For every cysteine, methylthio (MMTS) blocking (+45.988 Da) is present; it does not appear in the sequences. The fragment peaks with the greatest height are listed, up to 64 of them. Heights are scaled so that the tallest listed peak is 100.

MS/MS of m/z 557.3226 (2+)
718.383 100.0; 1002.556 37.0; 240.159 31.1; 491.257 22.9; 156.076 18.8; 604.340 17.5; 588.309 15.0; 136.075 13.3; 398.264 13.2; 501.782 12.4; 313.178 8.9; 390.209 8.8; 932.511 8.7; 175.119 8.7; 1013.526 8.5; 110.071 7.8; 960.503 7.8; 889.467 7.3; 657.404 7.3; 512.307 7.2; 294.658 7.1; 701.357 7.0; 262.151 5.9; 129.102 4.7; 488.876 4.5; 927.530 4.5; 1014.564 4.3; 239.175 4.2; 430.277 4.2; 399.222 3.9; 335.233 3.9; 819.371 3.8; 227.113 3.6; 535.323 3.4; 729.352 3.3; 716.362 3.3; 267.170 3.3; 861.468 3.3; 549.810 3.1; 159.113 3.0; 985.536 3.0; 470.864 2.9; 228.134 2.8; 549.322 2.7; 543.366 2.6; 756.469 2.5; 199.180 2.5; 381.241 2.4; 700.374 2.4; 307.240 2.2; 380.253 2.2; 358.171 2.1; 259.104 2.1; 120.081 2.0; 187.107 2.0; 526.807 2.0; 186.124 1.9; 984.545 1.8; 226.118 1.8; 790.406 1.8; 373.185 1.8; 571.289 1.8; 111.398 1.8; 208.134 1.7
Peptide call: VSGNVNIAALR
Estimated confidence: 0.90
Modifications: none
Formula: C47H84N16O15
Monoisotopic mass: 1112.6302 Da
Backbone bonds with an ion: 7 of 10
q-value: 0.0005
Residues whose order the peaks leave open: G3-N4, A8-L10
Annotation:
718.383 100.0 unassigned; 1002.556 37.0 unassigned; 240.159 31.1 unassigned; 491.257 22.9 unassigned; 156.076 18.8 unassigned; 604.340 17.5 unassigned; 588.309 15.0 unassigned; 136.075 13.3 unassigned; 398.264 13.2 unassigned; 501.782 12.4 unassigned; 313.178 8.9 unassigned; 390.209 8.8 unassigned; 932.511 8.7 unassigned; 175.119 8.7 y1; 1013.526 8.5 unassigned; 110.071 7.8 unassigned; 960.503 7.8 unassigned; 889.467 7.3 unassigned; 657.404 7.3 y6; 512.307 7.2 unassigned; 294.658 7.1 unassigned; 701.357 7.0 unassigned; 262.151 5.9 unassigned; 129.102 4.7 unassigned; 488.876 4.5 unassigned; 927.530 4.5 y9; 1014.564 4.3 y10; 239.175 4.2 unassigned; 430.277 4.2 y4; 399.222 3.9 unassigned; 335.233 3.9 unassigned; 819.371 3.8 unassigned; 227.113 3.6 unassigned; 535.323 3.4 unassigned; 729.352 3.3 unassigned; 716.362 3.3 unassigned; 267.170 3.3 unassigned; 861.468 3.3 unassigned; 549.810 3.1 unassigned; 159.113 3.0 a2; 985.536 3.0 unassigned; 470.864 2.9 unassigned; 228.134 2.8 unassigned; 549.322 2.7 unassigned; 543.366 2.6 y5; 756.469 2.5 y7; 199.180 2.5 unassigned; 381.241 2.4 unassigned; 700.374 2.4 unassigned; 307.240 2.2 unassigned; 380.253 2.2 unassigned; 358.171 2.1 b4; 259.104 2.1 unassigned; 120.081 2.0 unassigned; 187.107 2.0 b2; 526.807 2.0 unassigned; 186.124 1.9 unassigned; 984.545 1.8 unassigned; 226.118 1.8 b3-H2O; 790.406 1.8 unassigned; 373.185 1.8 unassigned; 571.289 1.8 b6; 111.398 1.8 unassigned; 208.134 1.7 unassigned

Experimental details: Proteins were proteolysed with trypsin. Fragmentation was carried out by HCD, with Orbitrap Exploris 480 as the instrument.